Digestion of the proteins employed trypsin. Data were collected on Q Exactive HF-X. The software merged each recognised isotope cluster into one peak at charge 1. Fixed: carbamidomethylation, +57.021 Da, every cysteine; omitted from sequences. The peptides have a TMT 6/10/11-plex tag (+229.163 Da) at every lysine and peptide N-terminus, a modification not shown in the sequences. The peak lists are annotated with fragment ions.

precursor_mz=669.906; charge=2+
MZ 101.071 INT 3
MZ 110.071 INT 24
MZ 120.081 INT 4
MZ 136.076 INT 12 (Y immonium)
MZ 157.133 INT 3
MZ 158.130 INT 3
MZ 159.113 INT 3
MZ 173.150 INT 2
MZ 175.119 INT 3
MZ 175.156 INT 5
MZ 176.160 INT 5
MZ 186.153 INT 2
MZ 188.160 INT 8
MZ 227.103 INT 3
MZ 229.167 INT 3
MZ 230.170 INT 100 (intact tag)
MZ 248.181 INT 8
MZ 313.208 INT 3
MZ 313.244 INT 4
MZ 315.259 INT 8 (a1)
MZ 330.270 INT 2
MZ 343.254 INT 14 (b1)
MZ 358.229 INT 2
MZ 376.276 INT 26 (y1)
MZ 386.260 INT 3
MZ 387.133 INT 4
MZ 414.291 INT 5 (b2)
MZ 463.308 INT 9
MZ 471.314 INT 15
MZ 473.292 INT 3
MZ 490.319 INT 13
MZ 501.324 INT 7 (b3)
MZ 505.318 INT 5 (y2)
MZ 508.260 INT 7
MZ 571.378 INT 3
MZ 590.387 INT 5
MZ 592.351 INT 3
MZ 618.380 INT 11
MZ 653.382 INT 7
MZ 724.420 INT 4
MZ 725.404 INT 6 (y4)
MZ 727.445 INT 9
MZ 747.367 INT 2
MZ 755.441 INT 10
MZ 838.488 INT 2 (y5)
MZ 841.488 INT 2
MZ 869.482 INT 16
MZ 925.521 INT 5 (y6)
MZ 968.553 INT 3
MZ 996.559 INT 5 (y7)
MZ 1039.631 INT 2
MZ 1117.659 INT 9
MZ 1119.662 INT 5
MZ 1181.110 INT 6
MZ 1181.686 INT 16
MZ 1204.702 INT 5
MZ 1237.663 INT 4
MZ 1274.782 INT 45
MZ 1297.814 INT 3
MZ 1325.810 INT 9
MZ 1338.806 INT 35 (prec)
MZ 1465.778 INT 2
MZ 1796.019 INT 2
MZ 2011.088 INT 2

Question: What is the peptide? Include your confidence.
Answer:
- LASLGYEK, 99%

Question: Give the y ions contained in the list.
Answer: y1, y2, y4, y5, y6 and y7.

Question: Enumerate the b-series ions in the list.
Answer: b1, b2 and b3.

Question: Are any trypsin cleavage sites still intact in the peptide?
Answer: Missed sites: 0.

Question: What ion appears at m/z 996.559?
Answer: m/z 996.559 is labelled y7, which refers to the last 7 residues (ASLGYEK), charge 1+.